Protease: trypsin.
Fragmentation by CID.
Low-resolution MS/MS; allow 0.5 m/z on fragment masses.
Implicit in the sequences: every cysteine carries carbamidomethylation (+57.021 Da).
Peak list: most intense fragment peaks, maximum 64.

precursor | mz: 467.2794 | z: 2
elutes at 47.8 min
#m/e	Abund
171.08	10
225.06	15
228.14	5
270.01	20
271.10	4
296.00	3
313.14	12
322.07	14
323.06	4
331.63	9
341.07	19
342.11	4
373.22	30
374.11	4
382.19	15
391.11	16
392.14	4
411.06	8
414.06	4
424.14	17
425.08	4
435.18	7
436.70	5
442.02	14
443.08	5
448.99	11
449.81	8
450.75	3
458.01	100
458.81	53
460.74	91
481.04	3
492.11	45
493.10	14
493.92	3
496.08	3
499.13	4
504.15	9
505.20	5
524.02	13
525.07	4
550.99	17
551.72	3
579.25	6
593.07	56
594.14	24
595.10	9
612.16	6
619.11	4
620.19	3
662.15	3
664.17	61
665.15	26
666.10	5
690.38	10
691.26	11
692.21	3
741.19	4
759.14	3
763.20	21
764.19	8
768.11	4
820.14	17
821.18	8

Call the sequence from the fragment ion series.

With a charge of 2+, the precursor at m/z 467.2794 amounts to 932.544 Da as a neutral molecule.

y ladder as read from the C-terminus, with water plus a proton (19.018) as the base:
y2 322.07: +303.05 = possibly F + R, or M(+15.99) + R (order not shown)
y3 435.18: +113.11 = L/I
y4 492.11: +56.93 = G
y5 593.07: +100.96 = T
y6 664.17: +71.10 = A
y7 763.20: +99.03 = V
y8 820.14: +56.94 = G
What is left from the last y ion to MH+: 113.41 = L/I

b fragments, read from the N-terminus, starting with one proton (1.007):
b2 171.08: +170.07 = possibly A + V, or G + L/I (order not shown)
b3 270.01: +98.93 = V
b4 341.07: +71.06 = A
b5 442.02: +100.95 = T
b6 499.13: +57.11 = G
b7 612.16: +113.03 = L/I
b8 759.14: +146.98 = F
Remaining mass between the last b ion and MH+ - H2O: 156.40 = R

The matching peptide is IGVATGIFR; 932.544 Da is its calculated mass. Telling L from I takes more than these masses.

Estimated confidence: very strong
What each peak is:
  171.08 b2
  270.01 b3
  322.07 y2
  341.07 b4
  373.22 y7-H2O²⁺
  382.19 y7²⁺
  414.06 a5
  424.14 b5-H2O
  425.08 b5-H2O M+1
  435.18 y3
  442.02 b5
  443.08 b5 M+1
  458.01 precursor-H2O²⁺
  481.04 b6-H2O
  492.11 y4
  493.10 y4 M+1
  499.13 b6
  593.07 y5
  612.16 b7
  664.17 y6
  665.15 y6 M+1
  741.19 b8-H2O
  759.14 b8
  763.20 y7
  764.19 y7 M+1
  820.14 y8
  821.18 y8 M+1